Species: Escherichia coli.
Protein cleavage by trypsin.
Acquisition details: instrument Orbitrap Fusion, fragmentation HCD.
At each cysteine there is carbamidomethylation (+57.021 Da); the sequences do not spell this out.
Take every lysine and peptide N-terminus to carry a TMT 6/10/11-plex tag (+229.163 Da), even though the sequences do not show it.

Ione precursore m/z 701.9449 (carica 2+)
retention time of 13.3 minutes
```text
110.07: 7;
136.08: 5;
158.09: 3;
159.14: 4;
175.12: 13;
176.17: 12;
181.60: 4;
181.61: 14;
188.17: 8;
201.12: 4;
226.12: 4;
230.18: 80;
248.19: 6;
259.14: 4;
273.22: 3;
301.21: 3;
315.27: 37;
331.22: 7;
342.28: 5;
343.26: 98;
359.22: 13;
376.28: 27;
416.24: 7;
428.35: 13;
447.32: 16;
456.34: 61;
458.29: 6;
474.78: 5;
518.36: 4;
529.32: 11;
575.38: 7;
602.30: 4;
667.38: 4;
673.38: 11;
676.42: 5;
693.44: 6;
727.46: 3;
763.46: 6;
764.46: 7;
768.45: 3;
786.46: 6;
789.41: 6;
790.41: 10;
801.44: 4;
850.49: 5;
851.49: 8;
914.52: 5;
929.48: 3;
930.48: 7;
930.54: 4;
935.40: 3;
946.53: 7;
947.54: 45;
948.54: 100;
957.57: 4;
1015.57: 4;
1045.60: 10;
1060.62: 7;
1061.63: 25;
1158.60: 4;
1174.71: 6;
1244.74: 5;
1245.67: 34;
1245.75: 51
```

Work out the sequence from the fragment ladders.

Given a precursor m/z of 701.9449 and a charge of 2+, the neutral mass equals 1401.875 Da.

y series from the C-terminal end, starting value H2O + H+ (19.018):
y1 376.28: +357.26 = K(+229.16)
y2 447.32: +71.04 = A
y3 518.36: +71.04 = A
y4 575.38: +57.02 = G
y5 676.42: +101.04 = T
y6 763.46: +87.04 = S
y7 850.49: +87.03 = S
y8 947.54: +97.05 = P
y9 1060.62: +113.08 = L/I
How far from the last y ion to MH+? 342.26 = L/I with the terminal +229.16

b ladder (N-terminus first), start = proton (1.007):
b1 343.26: +342.25 = L/I with the terminal +229.16
b2 456.34: +113.08 = L/I
b ion 727.46: +271.12 = a gap (could be D + R, in either order)

The matched peptide is IIPSSTGAAK, calculated mass 1401.860 Da. Telling L from I takes more than these masses.

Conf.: very strong
What each peak is: a1 at 315.27, b1 at 343.26, y1 at 376.28, a2 at 428.35, y2 at 447.32, b2 at 456.34, y3 at 518.36, y4 at 575.38, y5 at 676.42, precursor-NH3^2 at 693.44, b5 at 727.46, y6 at 763.46, y7 at 850.49, y8 at 947.54, y9 at 1060.62